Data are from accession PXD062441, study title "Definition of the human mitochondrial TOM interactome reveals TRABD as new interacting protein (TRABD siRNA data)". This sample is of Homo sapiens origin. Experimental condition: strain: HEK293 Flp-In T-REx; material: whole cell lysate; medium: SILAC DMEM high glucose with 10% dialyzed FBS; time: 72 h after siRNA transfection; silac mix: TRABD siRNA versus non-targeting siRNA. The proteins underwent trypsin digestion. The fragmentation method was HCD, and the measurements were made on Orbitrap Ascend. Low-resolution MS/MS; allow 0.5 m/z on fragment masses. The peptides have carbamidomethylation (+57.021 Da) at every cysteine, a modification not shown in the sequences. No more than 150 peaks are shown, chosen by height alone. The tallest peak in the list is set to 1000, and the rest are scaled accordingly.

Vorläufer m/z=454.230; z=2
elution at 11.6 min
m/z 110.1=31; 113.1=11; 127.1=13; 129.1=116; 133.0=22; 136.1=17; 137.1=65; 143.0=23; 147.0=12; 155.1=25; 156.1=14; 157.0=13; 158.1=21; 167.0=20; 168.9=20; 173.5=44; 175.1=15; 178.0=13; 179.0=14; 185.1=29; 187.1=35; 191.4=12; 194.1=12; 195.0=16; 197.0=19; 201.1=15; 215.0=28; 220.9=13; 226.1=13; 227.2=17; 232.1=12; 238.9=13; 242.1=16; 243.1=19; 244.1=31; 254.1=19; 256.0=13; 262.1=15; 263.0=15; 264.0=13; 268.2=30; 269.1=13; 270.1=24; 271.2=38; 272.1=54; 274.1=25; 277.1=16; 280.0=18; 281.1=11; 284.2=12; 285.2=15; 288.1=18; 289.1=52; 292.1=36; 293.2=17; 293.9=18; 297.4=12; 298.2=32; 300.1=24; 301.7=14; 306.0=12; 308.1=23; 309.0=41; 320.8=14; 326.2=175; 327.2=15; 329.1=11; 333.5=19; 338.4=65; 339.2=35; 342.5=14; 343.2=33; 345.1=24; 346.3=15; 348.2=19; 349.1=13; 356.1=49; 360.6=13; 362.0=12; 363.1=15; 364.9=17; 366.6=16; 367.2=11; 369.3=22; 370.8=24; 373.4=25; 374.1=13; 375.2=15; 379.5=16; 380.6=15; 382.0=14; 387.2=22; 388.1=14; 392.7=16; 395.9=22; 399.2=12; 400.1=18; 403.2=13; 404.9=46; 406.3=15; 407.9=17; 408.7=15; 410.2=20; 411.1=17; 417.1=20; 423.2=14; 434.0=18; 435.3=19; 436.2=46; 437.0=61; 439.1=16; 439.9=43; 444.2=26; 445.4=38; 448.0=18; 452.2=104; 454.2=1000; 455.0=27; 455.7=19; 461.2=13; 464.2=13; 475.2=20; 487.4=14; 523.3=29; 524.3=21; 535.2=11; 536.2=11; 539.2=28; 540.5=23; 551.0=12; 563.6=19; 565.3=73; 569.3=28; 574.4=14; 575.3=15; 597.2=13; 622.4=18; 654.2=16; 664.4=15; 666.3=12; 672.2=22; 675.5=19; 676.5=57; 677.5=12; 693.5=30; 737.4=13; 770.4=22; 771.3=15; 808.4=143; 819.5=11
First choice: VDQICHK(+8), near certain
Formula: C31[13C]6H62N10[15N]2O12S
Explained intensity: 16%
Bonds covered: 5 of 6
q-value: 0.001
Protein: SUMO-activating enzyme subunit 1 (SAE1, Q9UBE0)
Organism: Homo sapiens
Identified fragments: imm H = 110.1 | y1-H2O = 137.1 | y1 = 155.1 | a2 = 187.1 | y2 = 292.1 | b3-NH3 = 326.2 | b3 = 343.2 | precursor-H2O 2+ = 445.4 | y3 = 452.2 | y4 = 565.3 | y6 = 808.4